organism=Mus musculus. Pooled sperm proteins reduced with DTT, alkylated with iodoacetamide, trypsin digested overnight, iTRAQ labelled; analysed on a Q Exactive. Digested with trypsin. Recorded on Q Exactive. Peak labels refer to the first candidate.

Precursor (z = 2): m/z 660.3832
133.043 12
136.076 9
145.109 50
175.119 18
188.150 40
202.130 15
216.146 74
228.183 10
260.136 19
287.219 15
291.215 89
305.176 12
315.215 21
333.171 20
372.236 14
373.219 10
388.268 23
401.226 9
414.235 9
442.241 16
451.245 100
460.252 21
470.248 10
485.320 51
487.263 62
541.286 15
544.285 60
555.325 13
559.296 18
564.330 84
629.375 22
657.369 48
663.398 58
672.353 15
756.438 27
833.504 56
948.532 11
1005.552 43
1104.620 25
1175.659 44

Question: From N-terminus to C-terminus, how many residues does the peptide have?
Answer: It contains 10 residues.

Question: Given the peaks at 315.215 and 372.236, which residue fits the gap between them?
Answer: Gap 57.021: glycine (G), residue mass 57.021.

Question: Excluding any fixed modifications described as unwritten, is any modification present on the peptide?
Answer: Yes, the peptide bears an iTRAQ 4-plex tag on the N-terminus, carbamidomethylation on C9 and an iTRAQ 4-plex tag on K10.

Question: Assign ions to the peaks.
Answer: 133.043 [imm. C(cam)] | 145.109 [tag ion] | 188.150 [a(1)] | 216.146 [b(1)] | 287.219 [a(2)] | 291.215 [y(1)] | 315.215 [b(2)] | 372.236 [b(3)] | 451.245 [y(2)] | 487.263 [b(4)] | 544.285 [b(5)] | 564.330 [y(3)] | 629.375 [a(6)] | 657.369 [b(6)] | 663.398 [y(4)] | 756.438 [b(7)] | 833.504 [y(6)] | 948.532 [y(7)] | 1005.552 [y(8)] | 1104.620 [y(9)]

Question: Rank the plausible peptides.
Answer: (itraq4)-AVGDGIVLC(cam)K(itraq4) (99%)

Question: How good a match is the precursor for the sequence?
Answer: Error -0.3 ppm vs. calculated m/z 660.3834.

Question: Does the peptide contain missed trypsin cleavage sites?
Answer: None were missed.

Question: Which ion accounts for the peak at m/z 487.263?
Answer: Identity of m/z 487.263: b(4) - the first 4 residues (AVGD), charge 1+.

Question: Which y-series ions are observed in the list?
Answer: y1, y2, y3, y4, y6, y7, y8 and y9.